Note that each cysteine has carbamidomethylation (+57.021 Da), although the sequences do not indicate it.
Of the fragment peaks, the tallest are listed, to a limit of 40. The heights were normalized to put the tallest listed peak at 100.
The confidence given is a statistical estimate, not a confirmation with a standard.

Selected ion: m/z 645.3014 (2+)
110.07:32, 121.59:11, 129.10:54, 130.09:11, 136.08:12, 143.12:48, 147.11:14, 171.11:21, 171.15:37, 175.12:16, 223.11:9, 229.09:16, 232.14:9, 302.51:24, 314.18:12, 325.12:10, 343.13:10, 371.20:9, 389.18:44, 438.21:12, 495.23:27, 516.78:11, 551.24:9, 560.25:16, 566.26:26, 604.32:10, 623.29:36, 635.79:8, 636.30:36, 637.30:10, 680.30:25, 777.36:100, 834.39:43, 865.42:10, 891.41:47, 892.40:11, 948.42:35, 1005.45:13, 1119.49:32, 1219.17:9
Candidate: GLGGGGGGPGGGGGYGR (confidence 99%)
Mods: none | Monoisotopic mass: 1288.5909 Da | Precursor error: -2.0 ppm | Matched intensity: 66% | Bond coverage: 11 of 16 | Measured neutral mass: 1288.588 Da | Residues the ladder does not order: G1-L2, G12-Y15
Ions assigned: 136.08 = imm(Y) | 143.12 = a2 | 171.11 = b2 | 175.12 = y1 | 229.09 = int GGGG | 232.14 = y2 | 389.18 = y9^2+ | 438.21 = b7-H2O | 495.23 = b8-H2O | 560.25 = y15^2+ | 566.26 = y6 | 623.29 = y7 | 636.30 = parent-H2O^2+ | 680.30 = y8 | 777.36 = y9 | 834.39 = y10 | 891.41 = y11 | 948.42 = y12 | 1005.45 = y13 | 1119.49 = y15

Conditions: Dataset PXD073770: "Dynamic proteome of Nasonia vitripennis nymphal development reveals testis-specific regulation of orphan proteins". The sample originates from Nasonia vitripennis. The protease used was trypsin. The instrument was Q Exactive HF.